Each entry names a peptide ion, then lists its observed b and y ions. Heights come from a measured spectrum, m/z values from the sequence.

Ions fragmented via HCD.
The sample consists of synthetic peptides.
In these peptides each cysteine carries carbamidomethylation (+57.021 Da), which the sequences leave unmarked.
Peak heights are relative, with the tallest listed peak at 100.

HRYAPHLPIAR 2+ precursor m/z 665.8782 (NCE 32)
175.119:100 (y1), 246.156:4 (y2)
294.167:34 (b2), 381.693:19 (b6(2+))
438.235:19 (b7(2+)), 456.293:20 (y4)
486.762:16 (b8(2+)), 528.268:15 (b4)
543.304:16 (b9(2+)), 569.377:9 (y5)
578.822:10 (b10(2+)), 597.349:21 (y10(2+))
625.320:7 (b5), 762.379:17 (b6)
803.489:43 (y7), 874.526:27 (y8)
875.464:43 (b7), 1037.589:71 (y9)
1156.637:18 (b10)

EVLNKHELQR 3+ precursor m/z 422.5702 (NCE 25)
175.119:5 (y1), 208.634:1 (y3(2+))
229.118:8 (b2), 273.156:1 (y4(2+))
303.178:6 (y2), 341.685:15 (y5(2+))
342.202:1 (b3), 361.203:1 (b6(2+))
405.733:16 (y6(2+)), 416.262:19 (y3)
425.725:1 (b7(2+)), 462.754:52 (y7(2+))
519.296:100 (y8(2+)), 545.304:23 (y4)
546.296:7 (b9(2+)), 568.830:9 (y9(2+))
584.340:1 (b5), 682.363:17 (y5)
810.458:2 (y6), 924.501:1 (y7)

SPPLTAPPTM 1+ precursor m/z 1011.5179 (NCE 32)
185.092:4 (b2), 251.106:3 (y2)
282.145:4 (b3), 348.159:11 (y3)
395.229:3 (b4), 445.212:100 (y4)
496.277:3 (b5), 516.249:2 (y5)
567.314:10 (b6), 664.366:1 (b7)
924.486:2 (y9)

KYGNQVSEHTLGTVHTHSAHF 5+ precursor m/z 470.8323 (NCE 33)
166.086:52 (y1), 232.119:14 (b4(2+))
292.166:12 (b2), 296.148:14 (b5(2+))
299.640:4 (y5(2+)), 303.145:50 (y2)
349.187:16 (b3), 350.164:14 (y6(2+))
374.182:10 (y3), 418.694:32 (y7(2+))
461.214:20 (y4), 463.230:26 (b4)
468.228:9 (y8(2+)), 482.241:58 (y13(3+))
518.752:6 (y9(2+)), 522.249:3 (b9(2+))
525.255:8 (y14(3+)), 547.262:35 (y10(2+))
551.278:2 (b15(3+)), 554.266:100 (y15(3+))
587.289:18 (y16(3+)), 591.289:54 (b5)
598.273:25 (y5), 603.804:20 (y11(2+))
654.328:34 (y12(2+)), 699.321:28 (y6)
722.858:12 (y13(2+)), 830.895:2 (y15(2+))
836.380:12 (y7), 935.448:2 (y8)
1093.517:4 (y10)

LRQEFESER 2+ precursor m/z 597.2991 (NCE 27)
175.119:100 (y1), 270.192:32 (b2)
304.162:6 (y2), 391.194:79 (y3)
398.251:7 (b3), 462.707:4 (y7(2+))
520.236:10 (y4), 527.294:41 (b4)
540.757:13 (y8(2+)), 667.305:58 (y5)
674.362:13 (b5), 803.405:74 (b6)
890.437:14 (b7), 924.406:71 (y7)
1019.479:74 (b8)

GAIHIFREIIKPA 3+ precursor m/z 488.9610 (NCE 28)
129.066:6 (b2), 187.108:100 (y2)
242.150:16 (b3), 315.203:7 (y3)
379.209:19 (b4), 398.235:7 (b7(2+))
413.761:3 (y7(2+)), 428.287:3 (y4)
462.756:12 (b8(2+)), 487.295:27 (y8(2+))
492.293:10 (b5), 519.298:32 (b9(2+))
543.837:45 (y9(2+)), 575.840:16 (b10(2+))
612.367:78 (y10(2+)), 639.361:3 (b6)
639.888:16 (b11(2+)), 668.909:17 (y11(2+))
924.505:3 (b8), 973.583:3 (y8)
1150.673:14 (b10)

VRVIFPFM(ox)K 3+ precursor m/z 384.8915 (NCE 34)
147.113:11 (y1), 256.177:35 (b2)
269.638:19 (y4(2+)), 294.148:34 (y2)
355.245:48 (b3), 441.217:24 (y3)
468.329:100 (b4), 538.269:36 (y4)
615.398:15 (b5), 685.338:2 (y5)

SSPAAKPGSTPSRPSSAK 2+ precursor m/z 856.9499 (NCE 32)
272.124:3 (b3), 343.161:14 (b4)
414.198:15 (b5), 489.267:2 (y5)
542.293:2 (b6), 586.307:2 (y12(2+))
639.346:2 (b7), 650.354:10 (y13(2+))
685.873:2 (y14(2+)), 769.918:21 (y16(2+))
783.897:2 (b17(2+)), 829.453:5 (y8)
930.500:2 (y9), 1074.554:2 (y11)
1171.607:100 (y12), 1299.702:9 (y13)
1370.739:4 (y14)

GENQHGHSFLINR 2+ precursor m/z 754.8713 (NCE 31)
175.119:16 (y1), 289.162:14 (y2)
301.114:5 (b3), 402.246:6 (y3)
429.173:5 (b4), 515.330:7 (y4)
540.789:32 (y9(2+)), 554.252:4 (b10(2+))
566.232:18 (b5), 623.253:15 (b6)
661.839:25 (y11(2+)), 662.398:8 (y5)
749.430:32 (y6), 760.312:5 (b7)
886.489:33 (y7), 943.511:100 (y8)
1080.570:33 (y9)

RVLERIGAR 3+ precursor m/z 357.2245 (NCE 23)
175.119:41 (y1), 208.634:12 (y4(2+))
256.177:8 (b2), 286.685:79 (y5(2+))
303.178:63 (y3), 327.706:67 (b5(2+))
369.261:26 (b3), 407.748:22 (y7(2+))
416.262:59 (y4), 448.277:51 (b8(2+))
457.283:100 (y8(2+)), 498.303:66 (b4)

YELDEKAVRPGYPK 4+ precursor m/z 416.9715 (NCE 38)
147.113:39 (y1), 244.166:100 (y2)
281.155:2 (y5(2+)), 293.113:34 (b2)
339.206:1 (y9(3+)), 359.206:4 (y6(2+))
406.197:1 (b3), 407.229:5 (y3)
408.740:10 (y7(2+)), 420.563:3 (y11(3+))
444.259:29 (y8(2+)), 458.258:2 (y12(3+))
464.250:4 (y4), 508.306:16 (y9(2+))
521.224:1 (b4), 561.303:15 (y5)
572.827:8 (y10(2+)), 629.825:1 (b11(2+))
630.341:10 (y11(2+)), 686.883:1 (y12(2+))
717.404:9 (y6), 816.473:14 (y7)
887.510:31 (y8), 1015.605:6 (y9)

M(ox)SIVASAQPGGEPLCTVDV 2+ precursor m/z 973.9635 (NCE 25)
233.113:5 (y2), 348.159:18 (b3)
447.227:17 (b4), 518.264:15 (b5)
593.260:5 (y5), 605.296:6 (b6)
676.333:13 (b7), 803.397:35 (y7)
804.392:54 (b8), 932.439:4 (y8)
958.466:5 (b10), 989.461:4 (y9)
1143.535:100 (y11), 1144.530:31 (b12)
1354.667:12 (b14), 1500.700:5 (y15)
1514.698:7 (b15)